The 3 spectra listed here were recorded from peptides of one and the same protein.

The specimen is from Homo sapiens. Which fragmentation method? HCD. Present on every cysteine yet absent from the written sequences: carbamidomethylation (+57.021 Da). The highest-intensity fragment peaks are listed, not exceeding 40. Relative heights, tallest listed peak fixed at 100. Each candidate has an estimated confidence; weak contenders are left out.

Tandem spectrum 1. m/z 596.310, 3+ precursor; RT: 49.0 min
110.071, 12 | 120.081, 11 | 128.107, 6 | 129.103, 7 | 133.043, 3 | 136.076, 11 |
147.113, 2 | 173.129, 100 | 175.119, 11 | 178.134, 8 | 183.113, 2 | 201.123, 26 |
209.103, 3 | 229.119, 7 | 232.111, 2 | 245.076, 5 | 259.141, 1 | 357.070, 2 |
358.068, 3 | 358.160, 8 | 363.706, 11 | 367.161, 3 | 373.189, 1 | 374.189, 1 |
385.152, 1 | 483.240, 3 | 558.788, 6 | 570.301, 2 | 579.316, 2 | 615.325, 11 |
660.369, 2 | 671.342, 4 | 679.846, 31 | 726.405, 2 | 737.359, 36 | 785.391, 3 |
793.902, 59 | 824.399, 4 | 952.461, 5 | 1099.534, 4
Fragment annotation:
y1 +R	175.119
y4 +FFT	570.301
y5 +R	726.405
y5++	363.706
y8++ +FQD	558.788
y9++ +L	615.325
y10++ +E	679.846
y11++ +D	737.359
y12++ +I	793.902
b2 +SI	201.123
y2-NH3	259.141
y6-NH3	824.399
y7-NH3	952.461
y8-NH3	1099.534
y12-NH3++	785.391
b2-H2O	183.113
a2	173.129
int(ID)	229.119
int(DE)	245.076
int(IDE)	358.160
imm(F)	120.081
Hits:
1. SIIDELFQDRFFTR, very high, 99%

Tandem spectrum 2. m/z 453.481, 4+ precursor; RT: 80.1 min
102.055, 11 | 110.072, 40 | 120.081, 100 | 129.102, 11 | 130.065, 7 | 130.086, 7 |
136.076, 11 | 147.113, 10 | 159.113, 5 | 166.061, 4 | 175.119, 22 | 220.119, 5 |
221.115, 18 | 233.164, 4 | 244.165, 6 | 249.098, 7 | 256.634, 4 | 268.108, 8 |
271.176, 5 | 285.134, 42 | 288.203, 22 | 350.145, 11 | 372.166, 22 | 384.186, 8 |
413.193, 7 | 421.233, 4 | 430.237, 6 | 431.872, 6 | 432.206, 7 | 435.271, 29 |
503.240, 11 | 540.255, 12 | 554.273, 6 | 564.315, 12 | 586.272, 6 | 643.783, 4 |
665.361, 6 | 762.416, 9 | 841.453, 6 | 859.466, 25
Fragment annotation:
y1 +R	175.119
y2 +I	288.203
y3 +F	435.271
y4 +E	564.315
y5 +T	665.361
y6 +P	762.416
y7 +P	859.466
y7++	430.237
b2 +FH	285.134
b3 +S	372.166
b5 +PA	540.255
y2-NH3	271.176
y7-H2O	841.453
y7-H2O++	421.233
int(FQH)	413.193
imm(E)	102.055
imm(H)	110.072
imm(F)	120.081
Hits:
1. FHSPAFQHPPTEFIR, very high, 99%

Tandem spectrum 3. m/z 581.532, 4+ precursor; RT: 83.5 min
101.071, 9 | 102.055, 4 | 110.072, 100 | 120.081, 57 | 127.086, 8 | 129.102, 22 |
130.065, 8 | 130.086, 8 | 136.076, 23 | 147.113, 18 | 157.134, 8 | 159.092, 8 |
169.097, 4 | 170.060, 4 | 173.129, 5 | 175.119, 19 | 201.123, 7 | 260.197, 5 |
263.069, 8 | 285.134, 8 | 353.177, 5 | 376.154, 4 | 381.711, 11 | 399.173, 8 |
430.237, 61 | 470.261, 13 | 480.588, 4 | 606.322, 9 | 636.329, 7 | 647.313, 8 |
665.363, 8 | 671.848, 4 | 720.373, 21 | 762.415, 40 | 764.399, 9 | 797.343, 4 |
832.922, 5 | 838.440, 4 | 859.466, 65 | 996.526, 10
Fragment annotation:
y1 +R	175.119
y5	665.363
y6 +P	762.415
y6++	381.711
y7 +P	859.466
y7++	430.237
y8 +H	996.526
y10++ +FQ	636.329
y11++ +A	671.848
y12++ +P	720.373
y12+++	480.588
b2 +M[Oxidation]D	263.069
b3 +I	376.154
b6 +HFH	797.343
b6++	399.173
int(PA)	169.097
int(HF)	285.134
imm(Q)	101.071
imm(E)	102.055
imm(H)	110.072
imm(F)	120.081
Hits:
1. M[Oxidation]DIHFHSPAFQHPPTEFIR, very high, 99%

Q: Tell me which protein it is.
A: Clusterin (CLU, P10909).

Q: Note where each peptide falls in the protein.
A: SIIDELFQDRFFTR (185-198), MDIHFHSPAFQHPPTEFIR (258-276), FHSPAFQHPPTEFIR (262-276).

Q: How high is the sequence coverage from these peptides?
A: 7% (33 of 449 residues).